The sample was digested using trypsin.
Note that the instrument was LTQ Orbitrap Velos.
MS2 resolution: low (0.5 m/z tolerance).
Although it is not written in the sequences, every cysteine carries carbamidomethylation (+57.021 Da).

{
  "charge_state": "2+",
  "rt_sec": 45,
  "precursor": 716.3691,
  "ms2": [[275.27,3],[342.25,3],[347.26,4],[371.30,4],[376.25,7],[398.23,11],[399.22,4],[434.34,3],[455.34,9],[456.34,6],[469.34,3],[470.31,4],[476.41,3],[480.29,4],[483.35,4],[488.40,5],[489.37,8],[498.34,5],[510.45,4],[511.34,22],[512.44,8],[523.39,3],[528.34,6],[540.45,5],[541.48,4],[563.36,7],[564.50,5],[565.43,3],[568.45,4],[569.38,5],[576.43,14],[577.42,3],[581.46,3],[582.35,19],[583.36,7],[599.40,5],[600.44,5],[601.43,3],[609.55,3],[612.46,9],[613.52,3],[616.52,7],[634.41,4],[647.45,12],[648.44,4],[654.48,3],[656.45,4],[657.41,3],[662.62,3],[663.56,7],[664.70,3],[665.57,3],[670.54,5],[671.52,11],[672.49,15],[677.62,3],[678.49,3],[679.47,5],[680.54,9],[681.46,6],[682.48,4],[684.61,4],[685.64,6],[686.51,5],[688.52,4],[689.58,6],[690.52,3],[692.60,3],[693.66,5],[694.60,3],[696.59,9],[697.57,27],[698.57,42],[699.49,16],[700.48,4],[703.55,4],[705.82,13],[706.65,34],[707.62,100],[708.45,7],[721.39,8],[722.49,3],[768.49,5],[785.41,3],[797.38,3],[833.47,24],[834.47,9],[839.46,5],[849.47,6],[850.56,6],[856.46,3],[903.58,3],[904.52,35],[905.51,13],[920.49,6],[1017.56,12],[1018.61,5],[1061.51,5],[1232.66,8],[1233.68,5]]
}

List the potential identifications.
QASQLADAASLTAGK
Reliability: firm, 99%
Other candidates: nothing close

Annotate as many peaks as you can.
275.27: y3
376.25: y4
489.37: y5
576.43: y6
647.45: y7
833.47: y9
904.52: y10
1017.56: y11
1232.66: y13
528.34: b5
599.40: b6
785.41: b8
856.46: b9
398.23: b4-NH3
511.34: b5-NH3
582.35: b6-NH3
768.49: b8-NH3
839.46: b9-NH3
707.62: precursor-H2O^2
399.22: b4-NH3+i
512.44: b5-NH3+i
577.42: y6+i
583.36: b6-NH3+i
648.44: y7+i
834.47: y9+i
905.51: y10+i
1018.61: y11+i
1233.68: y13+i

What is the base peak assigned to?
The annotation at m/z 707.62 is precursor-H2O^2, which stands for the whole peptide after loss of water.

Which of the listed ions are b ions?
b5, b6, b8 and b9.

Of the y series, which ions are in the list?
y3, y4, y5, y6, y7, y9, y10, y11 and y13.